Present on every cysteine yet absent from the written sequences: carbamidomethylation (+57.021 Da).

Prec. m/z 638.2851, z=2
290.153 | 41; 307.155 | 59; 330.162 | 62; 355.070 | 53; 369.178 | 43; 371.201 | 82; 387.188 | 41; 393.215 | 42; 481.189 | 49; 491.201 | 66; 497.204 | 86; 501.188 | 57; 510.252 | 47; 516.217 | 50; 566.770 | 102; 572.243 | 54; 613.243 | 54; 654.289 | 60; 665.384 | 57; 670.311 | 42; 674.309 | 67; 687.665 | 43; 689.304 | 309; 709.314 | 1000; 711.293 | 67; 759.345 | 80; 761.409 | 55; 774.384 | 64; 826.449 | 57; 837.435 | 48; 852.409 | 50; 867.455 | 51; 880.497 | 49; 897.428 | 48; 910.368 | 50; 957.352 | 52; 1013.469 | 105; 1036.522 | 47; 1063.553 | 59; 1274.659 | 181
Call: SEIGEAPTLDED [fairly high]
Elemental formula: C52H82N12O25
Theoretical neutral mass: 1274.5514 Da
Mass error: +3.3 ppm
Bonds covered: 5 of 11
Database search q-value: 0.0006
Neutral mass: 1274.556 Da
Peak labels: 330.16 is b(3)+, 369.18 is b(4)-H2O+, 387.19 is b(4)+, 491.20 is y(4)+, 689.30 is y(6)+, 1013.47 is b(10)+

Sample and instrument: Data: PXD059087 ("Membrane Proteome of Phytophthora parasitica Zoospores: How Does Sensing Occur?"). Species of origin: Phytophthora nicotianae. Sample details: material: zoospore flagella membrane fraction; time: zoospore stage; medium: V8 liquid medium, then 2% water agar for 7 days, zoospores released in water; extract: membrane-enriched (Mem-PER), SDS-PAGE gel band in-gel tryptic digest. The peptides come from proteins digested with trypsin. What were the spectra measured on? timsTOF Pro.